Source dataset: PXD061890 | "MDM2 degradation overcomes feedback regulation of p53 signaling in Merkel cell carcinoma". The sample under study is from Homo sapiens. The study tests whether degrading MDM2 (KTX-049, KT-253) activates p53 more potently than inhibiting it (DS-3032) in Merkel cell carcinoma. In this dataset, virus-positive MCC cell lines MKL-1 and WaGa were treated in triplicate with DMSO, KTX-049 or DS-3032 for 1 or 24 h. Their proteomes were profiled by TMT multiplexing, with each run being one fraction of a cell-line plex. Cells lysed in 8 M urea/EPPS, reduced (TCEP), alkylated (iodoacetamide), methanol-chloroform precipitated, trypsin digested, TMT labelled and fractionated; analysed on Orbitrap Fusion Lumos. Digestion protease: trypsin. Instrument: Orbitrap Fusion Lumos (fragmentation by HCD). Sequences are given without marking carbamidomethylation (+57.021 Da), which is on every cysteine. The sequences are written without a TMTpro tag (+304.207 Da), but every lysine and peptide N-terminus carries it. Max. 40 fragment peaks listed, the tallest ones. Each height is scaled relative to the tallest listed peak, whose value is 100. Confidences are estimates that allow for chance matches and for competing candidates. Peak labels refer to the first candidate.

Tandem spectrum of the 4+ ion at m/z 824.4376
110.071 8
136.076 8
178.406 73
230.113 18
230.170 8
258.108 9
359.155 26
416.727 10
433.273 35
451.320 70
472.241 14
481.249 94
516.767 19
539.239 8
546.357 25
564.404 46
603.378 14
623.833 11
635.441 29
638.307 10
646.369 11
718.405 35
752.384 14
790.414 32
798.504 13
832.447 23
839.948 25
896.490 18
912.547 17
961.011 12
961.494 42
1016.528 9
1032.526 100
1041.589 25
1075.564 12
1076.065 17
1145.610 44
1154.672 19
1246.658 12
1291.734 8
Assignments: 110.071 is immonium H, 136.076 is immonium Y, 230.113 is TQ internal, 258.108 is QE internal, 359.155 is TQE internal, 433.273 is b1, 451.320 is y1, 472.241 is ITQE internal, 546.357 is b2, 564.404 is y2, 603.378 is b3, 635.441 is y3, 646.369 is y8++, 718.405 is b4, 790.414 is y11++, 798.504 is y4, 832.447 is b5, 839.948 is y12++, 896.490 is y13++, 912.547 is y5, 961.011 is y14++, 961.494 is b6, 1016.528 is y15-NH3++, 1032.526 is b7, 1041.589 is y6, 1075.564 is y16++, 1076.065 is y16++ iso1, 1145.610 is b8, 1154.672 is y7, 1246.658 is b9, 1291.734 is y8
Peptide: QLGDNEAITQEIVGCAHLENYALK
Confidence: almost certain, 99%
Other contenders: nothing close
Molecular formula: C131[13C]14H234N34[15N]4O46S
Calculated mass: 3293.7211 Da
Intensity explained: 76%
Bonds covered: 21 of 23
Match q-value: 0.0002
Protein: Vacuolar protein sorting-associated protein VTA1 homolog (VTA1, Q9NP79)
Position in protein: 73-96
Taxon: Homo sapiens
Observed mass: 3293.721 Da
Residues whose order the peaks leave open: G14-A16